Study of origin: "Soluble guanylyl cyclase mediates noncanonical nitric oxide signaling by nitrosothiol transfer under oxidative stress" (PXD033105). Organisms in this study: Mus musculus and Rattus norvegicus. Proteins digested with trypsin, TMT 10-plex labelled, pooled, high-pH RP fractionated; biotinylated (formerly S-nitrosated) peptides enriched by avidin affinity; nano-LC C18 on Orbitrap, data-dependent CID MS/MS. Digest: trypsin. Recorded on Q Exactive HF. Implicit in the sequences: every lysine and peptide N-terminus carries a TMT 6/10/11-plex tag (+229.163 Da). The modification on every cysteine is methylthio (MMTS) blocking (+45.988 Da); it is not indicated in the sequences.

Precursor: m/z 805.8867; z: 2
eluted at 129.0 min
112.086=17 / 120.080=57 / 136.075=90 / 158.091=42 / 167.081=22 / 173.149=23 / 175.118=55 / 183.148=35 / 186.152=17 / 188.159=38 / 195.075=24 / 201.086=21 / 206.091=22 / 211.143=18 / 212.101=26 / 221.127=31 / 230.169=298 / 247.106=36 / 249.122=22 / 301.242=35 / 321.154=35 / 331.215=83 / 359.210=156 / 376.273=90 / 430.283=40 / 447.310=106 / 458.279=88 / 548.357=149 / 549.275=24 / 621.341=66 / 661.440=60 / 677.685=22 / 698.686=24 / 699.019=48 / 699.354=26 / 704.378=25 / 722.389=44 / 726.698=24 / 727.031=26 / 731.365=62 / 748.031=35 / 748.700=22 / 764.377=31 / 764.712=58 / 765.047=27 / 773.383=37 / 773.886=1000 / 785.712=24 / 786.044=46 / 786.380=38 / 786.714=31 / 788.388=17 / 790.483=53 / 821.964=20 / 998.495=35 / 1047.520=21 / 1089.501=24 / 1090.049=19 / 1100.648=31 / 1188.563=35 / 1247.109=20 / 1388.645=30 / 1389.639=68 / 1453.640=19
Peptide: EVYTFEM(+15.99)QYR (99%)
Precursor mass error: -3.8 ppm
Explained intensity: 57%
Bonds covered: 6 of 9
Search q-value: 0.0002
Precursor neutral mass: 1609.759 Da
Order not fixed by the main ion series: F5-E6, M7-Y9
Annotated peaks:
Imm-R-NH3	112.086
Imm-F	120.080
Imm-Y	136.075
y1-NH3	158.091
y1	175.118
whole tag	230.169
y2-NH3	321.154
a1	331.215
b1	359.210
a2	430.283
b2	458.279
y4-CH4SO	549.275
b3	621.341
b4-H2O	704.378
b4	722.389
p-CH4SO²⁺	773.886
b6	998.495
y9-CH4SO	1188.563